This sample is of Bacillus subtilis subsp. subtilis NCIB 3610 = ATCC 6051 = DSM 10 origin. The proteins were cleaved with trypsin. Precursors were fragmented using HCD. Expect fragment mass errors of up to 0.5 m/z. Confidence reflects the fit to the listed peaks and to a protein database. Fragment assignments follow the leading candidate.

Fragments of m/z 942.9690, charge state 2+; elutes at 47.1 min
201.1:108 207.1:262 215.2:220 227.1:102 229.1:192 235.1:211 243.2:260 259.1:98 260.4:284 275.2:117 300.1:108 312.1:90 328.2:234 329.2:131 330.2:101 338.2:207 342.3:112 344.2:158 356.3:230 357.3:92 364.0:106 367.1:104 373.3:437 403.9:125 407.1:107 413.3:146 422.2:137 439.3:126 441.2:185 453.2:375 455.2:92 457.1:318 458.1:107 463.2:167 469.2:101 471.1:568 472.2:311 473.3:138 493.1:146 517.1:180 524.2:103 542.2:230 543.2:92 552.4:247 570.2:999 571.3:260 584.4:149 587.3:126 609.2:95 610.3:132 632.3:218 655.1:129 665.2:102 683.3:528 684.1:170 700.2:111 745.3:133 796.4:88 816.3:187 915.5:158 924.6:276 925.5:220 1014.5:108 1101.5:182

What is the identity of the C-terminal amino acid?
Lysine (K)

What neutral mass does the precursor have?
It comes to 1883.923 Da, via (m/z − 1.00728) × 2.

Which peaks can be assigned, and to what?
207.1 a2; 235.1 b2; 275.2 y3; 364.0 b3; 493.1 b4; 517.1 y5; 632.3 y6; 745.3 y7; 816.3 y8; 915.5 y9; 1014.5 y10; 1101.5 y11

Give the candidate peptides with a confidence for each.
AYEEAGYSVVAIDLEAGK
Match confidence: 0.99

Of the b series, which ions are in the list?
b2, b3 and b4.